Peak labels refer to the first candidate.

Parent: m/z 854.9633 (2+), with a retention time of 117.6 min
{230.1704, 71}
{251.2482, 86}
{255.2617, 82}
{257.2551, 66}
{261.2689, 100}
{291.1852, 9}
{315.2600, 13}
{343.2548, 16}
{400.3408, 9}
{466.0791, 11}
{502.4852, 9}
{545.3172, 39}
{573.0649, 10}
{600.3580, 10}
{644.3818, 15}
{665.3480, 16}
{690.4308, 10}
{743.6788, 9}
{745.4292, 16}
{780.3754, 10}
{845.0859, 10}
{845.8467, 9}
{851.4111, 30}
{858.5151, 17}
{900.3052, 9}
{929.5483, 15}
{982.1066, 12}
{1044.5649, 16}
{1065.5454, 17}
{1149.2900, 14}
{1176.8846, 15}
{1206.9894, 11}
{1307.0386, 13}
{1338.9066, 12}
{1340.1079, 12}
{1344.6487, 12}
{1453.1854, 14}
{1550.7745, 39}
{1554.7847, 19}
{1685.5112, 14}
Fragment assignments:
- cleaved tag, 230.1704
- a1, 315.2600
- b1, 343.2548
- b3, 545.3172
- b4, 644.3818
- y3, 665.3480
- b5, 745.4292
- y4, 780.3754
- y5, 851.4111
- b6, 858.5151
- b7, 929.5483
- y7, 1065.5454
Rank 1: (+229.16)-ISDVTIADC(+57.02)EK(+229.16) (near certain, 99%)
Formula: C67[13C]8H127N15[15N]2O25S
Calculated monoisotopic mass: 1707.9119 Da
Precursor mass error: +0.1 ppm
Explained intensity: 30%
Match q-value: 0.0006
Organism: Mytilus galloprovincialis
Order not shown by the fragments: S2-D3, C9-K11

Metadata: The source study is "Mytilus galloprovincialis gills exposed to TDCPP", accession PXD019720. The sample is from Mytilus galloprovincialis. The sample: run type: fraction series; material: gills; mixed conditions: control, solvent control (acetone) and TDCPP 10 µg/L at 7 and 28 days; extract: high pH reversed-phase peptide fraction; fraction: fraction 3. Cleaved with trypsin. The peptides were measured on LTQ Orbitrap Elite.